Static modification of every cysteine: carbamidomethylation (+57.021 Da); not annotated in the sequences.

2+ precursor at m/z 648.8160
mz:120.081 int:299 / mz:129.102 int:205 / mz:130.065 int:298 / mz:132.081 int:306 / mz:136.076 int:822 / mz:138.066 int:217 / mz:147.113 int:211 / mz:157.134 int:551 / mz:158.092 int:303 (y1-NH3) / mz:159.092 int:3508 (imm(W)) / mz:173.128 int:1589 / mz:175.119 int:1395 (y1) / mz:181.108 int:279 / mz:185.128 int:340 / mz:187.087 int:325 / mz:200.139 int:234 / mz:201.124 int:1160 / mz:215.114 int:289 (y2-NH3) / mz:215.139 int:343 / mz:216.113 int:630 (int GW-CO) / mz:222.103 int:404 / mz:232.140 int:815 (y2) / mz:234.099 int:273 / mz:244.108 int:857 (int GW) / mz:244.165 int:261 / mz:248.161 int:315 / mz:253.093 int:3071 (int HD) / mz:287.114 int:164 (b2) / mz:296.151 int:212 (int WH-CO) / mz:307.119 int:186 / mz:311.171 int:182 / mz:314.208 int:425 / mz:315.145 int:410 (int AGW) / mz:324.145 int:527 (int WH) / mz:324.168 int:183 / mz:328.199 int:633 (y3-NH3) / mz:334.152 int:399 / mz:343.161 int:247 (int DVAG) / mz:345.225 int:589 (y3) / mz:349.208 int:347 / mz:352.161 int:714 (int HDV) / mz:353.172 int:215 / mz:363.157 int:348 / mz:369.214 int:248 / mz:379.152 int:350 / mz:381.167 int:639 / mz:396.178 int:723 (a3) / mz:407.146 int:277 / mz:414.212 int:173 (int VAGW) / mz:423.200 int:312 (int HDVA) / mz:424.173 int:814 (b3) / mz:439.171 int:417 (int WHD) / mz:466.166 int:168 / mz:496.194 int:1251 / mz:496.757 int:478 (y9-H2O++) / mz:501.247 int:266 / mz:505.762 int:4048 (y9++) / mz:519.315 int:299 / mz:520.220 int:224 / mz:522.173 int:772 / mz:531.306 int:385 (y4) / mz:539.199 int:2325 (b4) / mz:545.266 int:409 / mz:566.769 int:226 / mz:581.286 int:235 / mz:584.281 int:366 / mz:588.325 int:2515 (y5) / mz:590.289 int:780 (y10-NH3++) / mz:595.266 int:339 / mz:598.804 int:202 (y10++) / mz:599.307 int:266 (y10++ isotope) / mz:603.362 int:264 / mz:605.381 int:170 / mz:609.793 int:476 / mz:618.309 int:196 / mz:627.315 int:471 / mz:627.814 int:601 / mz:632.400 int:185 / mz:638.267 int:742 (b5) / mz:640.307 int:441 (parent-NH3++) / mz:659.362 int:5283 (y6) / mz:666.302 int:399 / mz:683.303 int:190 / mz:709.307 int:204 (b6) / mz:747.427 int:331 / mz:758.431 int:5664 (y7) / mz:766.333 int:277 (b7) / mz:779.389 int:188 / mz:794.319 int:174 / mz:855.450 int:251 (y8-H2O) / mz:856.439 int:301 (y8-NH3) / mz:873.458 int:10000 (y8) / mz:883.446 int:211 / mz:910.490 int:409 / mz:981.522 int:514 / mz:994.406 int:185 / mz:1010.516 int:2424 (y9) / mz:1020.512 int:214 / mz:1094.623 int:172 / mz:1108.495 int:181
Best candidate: [Carbamyl]-GWHDVAGWLGR, 0.99
Mods: carbamylation on the N-terminus | Elemental formula: C59H81N19O15 | Theoretical neutral mass: 1295.6160 Da | Precursor mass error: +1.2 ppm | Backbone bonds with an ion: 10 of 10 | Species: Homo sapiens | Neutral mass: 1295.617 Da | Order not shown by the fragments: none

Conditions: The sample derives from Homo sapiens. The sample: clinical group: histologically normal; time: adult; material: monocytes; extract: basic reversed-phase peptide fractionation; method: basic reversed-phase fractionation, LTQ Orbitrap Elite; fraction: 02. Note that fragmentation was by HCD.